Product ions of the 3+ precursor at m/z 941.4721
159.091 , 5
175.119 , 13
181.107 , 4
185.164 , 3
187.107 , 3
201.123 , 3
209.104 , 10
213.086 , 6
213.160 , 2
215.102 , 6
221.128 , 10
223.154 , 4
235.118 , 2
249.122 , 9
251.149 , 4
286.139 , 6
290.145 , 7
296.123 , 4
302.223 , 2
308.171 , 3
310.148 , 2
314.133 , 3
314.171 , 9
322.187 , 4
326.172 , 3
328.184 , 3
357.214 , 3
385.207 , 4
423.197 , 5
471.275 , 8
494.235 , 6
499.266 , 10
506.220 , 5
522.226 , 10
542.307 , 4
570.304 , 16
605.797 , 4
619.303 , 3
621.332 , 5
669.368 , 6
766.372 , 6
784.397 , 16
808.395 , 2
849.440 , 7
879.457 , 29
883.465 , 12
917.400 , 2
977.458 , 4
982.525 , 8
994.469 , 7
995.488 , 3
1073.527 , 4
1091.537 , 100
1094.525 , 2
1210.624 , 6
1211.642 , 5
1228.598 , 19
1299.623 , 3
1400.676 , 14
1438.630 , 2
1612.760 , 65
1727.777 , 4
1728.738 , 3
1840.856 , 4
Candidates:
1. TFLHAVDVVLDPDTAHPDLFLSEDR (0.99)
Molecular formula: C127H192N32O41
Error: +0.8 ppm
Explained intensity: 90%
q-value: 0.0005
Source protein: Butyrophilin subfamily 2 member A1 (BTN2A1, Q7KYR7)
Interpreted peaks: {"y(1)+": 175.119, "int(HA-CO)": 181.107, "int(VL-CO)": 185.164, "int(VD-CO)": 187.107, "int(LS)": 201.123, "int(HA)": 209.104, "int(DP)": 213.086, "int(VL)": 213.160, "int(VD)": 215.102, "a(2)+": 221.128, "int(LH-CO)": 223.154, "int(HP)": 235.118, "b(2)+": 249.122, "int(LH)": 251.149, "int(AVD)": 286.139, "y(2)+": 290.145, "int(PDT-H2O)": 296.123, "int(HAV)": 308.171, "int(TAH)": 310.148, "int(PDT)": 314.133, "int(VDV)": 314.171, "int(LHA)": 322.187, "int(LDP)": 326.172, "int(VLD)": 328.184, "int(AVDV)": 385.207, "int(HAVD)": 423.197, "b(4)+": 499.266, "y(4)+": 506.220, "int(PDTAH)": 522.226, "a(5)+": 542.307, "b(5)+": 570.304, "y(10)-H2O++": 605.797, "y(5)+": 619.303, "b(6)+": 669.368, "y(6)+": 766.372, "b(7)+": 784.397, "y(7)+": 879.457, "b(8)+": 883.465, "y(8)-NH3+": 977.458, "b(9)+": 982.525, "y(8)+": 994.469, "y(9)-H2O+": 1073.527, "y(9)+": 1091.537, "b(11)+": 1210.624, "y(10)+": 1228.598, "y(11)+": 1299.623, "y(12)+": 1400.676, "y(14)+": 1612.760, "y(15)+": 1727.777, "y(16)+": 1840.856}

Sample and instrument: The biological source of the sample is Homo sapiens. Sample details: material: cells; extract: streptavidin pull-down of biotinylated proteins. The proteins were cleaved with trypsin. The mass spectrometer was Q Exactive HF. Peaks come from MaxQuant's processed lists, in which most multiply charged fragments are given as 1+.